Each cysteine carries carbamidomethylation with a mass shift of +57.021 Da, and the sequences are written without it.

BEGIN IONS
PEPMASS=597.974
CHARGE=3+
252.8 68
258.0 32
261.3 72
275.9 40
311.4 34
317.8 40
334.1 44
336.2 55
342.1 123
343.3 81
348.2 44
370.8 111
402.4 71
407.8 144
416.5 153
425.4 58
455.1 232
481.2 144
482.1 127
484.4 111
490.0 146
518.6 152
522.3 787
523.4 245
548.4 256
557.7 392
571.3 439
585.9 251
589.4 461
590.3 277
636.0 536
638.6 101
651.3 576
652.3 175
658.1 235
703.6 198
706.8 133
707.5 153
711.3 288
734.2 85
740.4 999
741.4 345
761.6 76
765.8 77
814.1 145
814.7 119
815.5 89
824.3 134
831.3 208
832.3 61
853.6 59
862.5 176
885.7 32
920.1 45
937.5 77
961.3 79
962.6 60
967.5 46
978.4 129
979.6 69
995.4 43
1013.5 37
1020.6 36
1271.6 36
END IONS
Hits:
1) KVYGAAIQFYEPYSR - 0.99
PTMs: none
Formula: C85H122N20O23
Explained intensity: 35%
Protein match: DENN domain-containing protein 4C (DENND4C, Q5VZ89)
Protein positions: 267-281
Taxon: Homo sapiens
Neutral mass: 1790.900 Da
Labelled peaks: [(522.3, "y4"), (651.3, "y5"), (636.0, "b11^2"), (571.3, "b10^2"), (523.4, "y4 M+1"), (831.3, "b8"), (703.6, "b7"), (652.3, "y5 M+1"), (416.5, "b8^2"), (490.0, "b9^2"), (978.4, "b9"), (961.3, "y7"), (765.8, "b13^2"), (425.4, "y3")]

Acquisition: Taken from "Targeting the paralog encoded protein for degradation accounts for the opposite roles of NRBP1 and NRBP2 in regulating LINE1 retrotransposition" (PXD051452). Sample origin: Homo sapiens. Sample details: strain: MCF-7; material: cells; extract: immunoprecipitate, in-gel trypsin digest. Enzyme used for proteolysis: trypsin. Low-resolution MS/MS; allow 0.5 m/z on fragment masses.